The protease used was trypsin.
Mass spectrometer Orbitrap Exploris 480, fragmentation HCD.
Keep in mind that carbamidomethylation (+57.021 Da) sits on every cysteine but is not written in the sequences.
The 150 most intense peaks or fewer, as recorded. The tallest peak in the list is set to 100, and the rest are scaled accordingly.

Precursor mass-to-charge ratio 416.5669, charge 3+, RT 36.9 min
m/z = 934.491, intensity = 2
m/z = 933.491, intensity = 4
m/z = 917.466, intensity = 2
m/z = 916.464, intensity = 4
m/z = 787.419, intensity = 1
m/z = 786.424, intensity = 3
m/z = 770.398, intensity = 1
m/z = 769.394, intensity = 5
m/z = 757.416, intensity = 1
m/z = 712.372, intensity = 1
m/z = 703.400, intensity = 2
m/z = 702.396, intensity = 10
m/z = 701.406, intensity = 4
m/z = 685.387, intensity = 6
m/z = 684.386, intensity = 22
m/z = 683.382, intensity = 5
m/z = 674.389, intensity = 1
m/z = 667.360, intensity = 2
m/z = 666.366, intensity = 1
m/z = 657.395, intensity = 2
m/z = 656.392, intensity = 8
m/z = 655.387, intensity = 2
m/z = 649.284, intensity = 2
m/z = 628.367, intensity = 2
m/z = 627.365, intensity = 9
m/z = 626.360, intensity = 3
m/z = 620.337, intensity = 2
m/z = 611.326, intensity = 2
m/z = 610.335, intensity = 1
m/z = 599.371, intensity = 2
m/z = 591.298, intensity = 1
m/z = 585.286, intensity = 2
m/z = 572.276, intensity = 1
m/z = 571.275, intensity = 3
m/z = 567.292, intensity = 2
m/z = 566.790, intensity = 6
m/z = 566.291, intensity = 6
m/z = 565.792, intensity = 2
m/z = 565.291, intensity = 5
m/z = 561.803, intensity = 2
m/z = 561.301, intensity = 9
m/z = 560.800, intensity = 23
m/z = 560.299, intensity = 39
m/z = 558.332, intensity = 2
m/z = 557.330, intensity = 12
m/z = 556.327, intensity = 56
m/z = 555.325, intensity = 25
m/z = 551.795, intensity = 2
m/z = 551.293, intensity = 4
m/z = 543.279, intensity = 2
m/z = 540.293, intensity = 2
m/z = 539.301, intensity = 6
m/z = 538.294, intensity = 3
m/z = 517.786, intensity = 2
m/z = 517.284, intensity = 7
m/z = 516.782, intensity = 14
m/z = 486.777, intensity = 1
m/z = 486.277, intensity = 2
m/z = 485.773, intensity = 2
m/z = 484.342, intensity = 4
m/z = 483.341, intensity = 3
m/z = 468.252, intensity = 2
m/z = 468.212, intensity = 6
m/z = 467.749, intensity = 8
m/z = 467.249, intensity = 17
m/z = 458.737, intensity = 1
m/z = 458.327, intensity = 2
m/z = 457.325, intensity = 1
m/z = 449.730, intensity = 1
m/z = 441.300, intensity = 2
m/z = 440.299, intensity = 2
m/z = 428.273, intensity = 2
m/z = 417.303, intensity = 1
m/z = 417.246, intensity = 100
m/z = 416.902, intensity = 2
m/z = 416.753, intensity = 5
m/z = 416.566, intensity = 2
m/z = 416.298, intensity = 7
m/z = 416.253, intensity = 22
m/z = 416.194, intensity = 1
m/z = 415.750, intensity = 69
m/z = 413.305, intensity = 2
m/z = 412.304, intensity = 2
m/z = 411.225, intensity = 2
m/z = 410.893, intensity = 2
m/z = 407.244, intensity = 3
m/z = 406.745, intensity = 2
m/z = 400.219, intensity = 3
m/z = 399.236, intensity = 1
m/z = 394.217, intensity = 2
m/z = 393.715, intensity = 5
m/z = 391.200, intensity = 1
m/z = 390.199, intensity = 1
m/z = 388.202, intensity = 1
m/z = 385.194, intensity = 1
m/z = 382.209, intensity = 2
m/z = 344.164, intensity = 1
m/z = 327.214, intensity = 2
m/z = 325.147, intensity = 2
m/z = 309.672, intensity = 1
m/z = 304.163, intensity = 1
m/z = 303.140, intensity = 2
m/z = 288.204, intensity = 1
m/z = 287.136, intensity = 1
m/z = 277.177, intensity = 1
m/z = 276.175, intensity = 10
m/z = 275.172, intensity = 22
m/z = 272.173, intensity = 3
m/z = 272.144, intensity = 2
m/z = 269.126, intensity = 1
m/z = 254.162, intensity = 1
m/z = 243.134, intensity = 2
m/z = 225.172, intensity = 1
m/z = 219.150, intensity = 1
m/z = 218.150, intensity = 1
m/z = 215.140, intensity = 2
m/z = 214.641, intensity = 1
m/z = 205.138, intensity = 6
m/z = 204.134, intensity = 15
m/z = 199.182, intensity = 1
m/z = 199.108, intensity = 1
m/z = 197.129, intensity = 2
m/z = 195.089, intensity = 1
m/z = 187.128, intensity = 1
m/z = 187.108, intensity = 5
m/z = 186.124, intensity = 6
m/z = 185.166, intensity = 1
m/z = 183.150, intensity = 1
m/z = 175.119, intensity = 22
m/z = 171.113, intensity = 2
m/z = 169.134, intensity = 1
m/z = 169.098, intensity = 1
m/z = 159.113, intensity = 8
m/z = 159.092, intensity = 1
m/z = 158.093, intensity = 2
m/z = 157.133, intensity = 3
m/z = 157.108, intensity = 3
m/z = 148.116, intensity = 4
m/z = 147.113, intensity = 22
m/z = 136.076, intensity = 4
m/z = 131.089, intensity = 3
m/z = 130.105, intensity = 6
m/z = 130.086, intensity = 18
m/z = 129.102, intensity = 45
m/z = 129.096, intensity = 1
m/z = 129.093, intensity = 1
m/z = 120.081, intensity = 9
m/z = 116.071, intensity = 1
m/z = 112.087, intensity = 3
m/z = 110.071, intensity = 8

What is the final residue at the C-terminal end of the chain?
Arginine, i.e. R.

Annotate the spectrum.
imm(R-NH3) at 112.087, imm(F) at 120.081, y(1)-H2O at 157.108, y(1)-NH3 at 158.093, y(1) at 175.119, b(2)-NH3 at 199.108, y(3)^2 at 214.641, y(2)-H2O at 254.162, y(2) at 272.173, int(VFG) at 304.163, int(SVFG) at 391.200, y(7)^2 at 393.715, y(7)^2 13C at 394.217, precursor-NH3^3 at 410.893, precursor-NH3^3 13C at 411.225, precursor^3 at 416.566, precursor^3 13C at 416.902, y(3) at 428.273, y(8)-NH3^2 at 458.737, y(8)^2 at 467.249, y(8)^2 13C at 467.749, y(8)^2 13C2 at 468.252, y(9)^2 at 516.782, y(9)^2 13C at 517.284, y(9)^2 13C2 at 517.786, y(4)-H2O at 539.301, y(4)-NH3 at 540.293, y(10)-H2O^2 at 551.293, y(10)-H2O^2 13C at 551.795, y(10)^2 at 560.299, y(10)^2 13C at 560.800, y(10)^2 13C2 at 561.301, y(10)^2 13C3 at 561.803, y(5)-NH3 at 611.326, b(6) at 620.337, y(6)-NH3 at 712.372, y(7)-NH3 at 769.394, y(7)-NH3 13C at 770.398, y(7) at 786.424, y(8)-NH3 at 916.464, y(8)-NH3 13C at 917.466, y(8) at 933.491, y(8) 13C at 934.491

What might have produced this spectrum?
KSVFGTAERPR 0.99
Looks chimeric with: RLGIDAGK, 2+, precursor 415.25. Ions: y(1) at 147.113, y(2) at 204.134, y(3) at 275.172, b(3) at 327.214, y(4) at 390.199, b(4) at 440.299, b(5) at 555.325, b(6) at 626.360, b(7) at 683.382